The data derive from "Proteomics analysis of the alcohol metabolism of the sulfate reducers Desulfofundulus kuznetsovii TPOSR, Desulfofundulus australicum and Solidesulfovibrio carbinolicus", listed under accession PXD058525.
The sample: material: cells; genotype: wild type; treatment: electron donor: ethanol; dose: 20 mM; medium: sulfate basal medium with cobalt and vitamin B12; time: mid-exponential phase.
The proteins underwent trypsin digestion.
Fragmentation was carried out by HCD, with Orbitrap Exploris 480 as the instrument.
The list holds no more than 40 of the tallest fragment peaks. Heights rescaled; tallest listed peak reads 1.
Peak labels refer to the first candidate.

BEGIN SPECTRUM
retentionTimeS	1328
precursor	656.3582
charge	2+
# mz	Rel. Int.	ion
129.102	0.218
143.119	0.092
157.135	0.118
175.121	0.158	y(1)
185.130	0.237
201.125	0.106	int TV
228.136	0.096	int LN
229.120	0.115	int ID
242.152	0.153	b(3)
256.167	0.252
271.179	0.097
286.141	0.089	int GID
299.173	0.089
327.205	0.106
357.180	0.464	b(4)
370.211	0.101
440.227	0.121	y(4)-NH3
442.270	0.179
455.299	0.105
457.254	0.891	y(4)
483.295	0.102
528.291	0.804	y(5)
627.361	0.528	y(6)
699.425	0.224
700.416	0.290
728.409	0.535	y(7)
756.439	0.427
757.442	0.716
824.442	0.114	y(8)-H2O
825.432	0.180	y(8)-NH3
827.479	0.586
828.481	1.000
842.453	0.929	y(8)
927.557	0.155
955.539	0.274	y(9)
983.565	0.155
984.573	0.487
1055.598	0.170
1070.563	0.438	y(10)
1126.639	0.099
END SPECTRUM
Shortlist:
- AGIDLNTVAPGQR: very strong, 99%
Chemical formula: C55H94N18O19 | Calculated mass: 1310.6943 Da | Share of listed intensity explained: 50% | Protein match: Iron hydrogenase (C3Y92_14580, A0A4V0YR31) | Residues: 270-282 | Residues the ladder does not order: A1-I3, P10-Q12
Likely interfering peptide: LAAAGVAGPGSLAVR (2+), giving 185.13 -> b(2), 256.17 -> b(3), 327.21 -> b(4), 483.30 -> b(6), 756.44 -> y(8), 827.48 -> y(9), 983.57 -> y(11)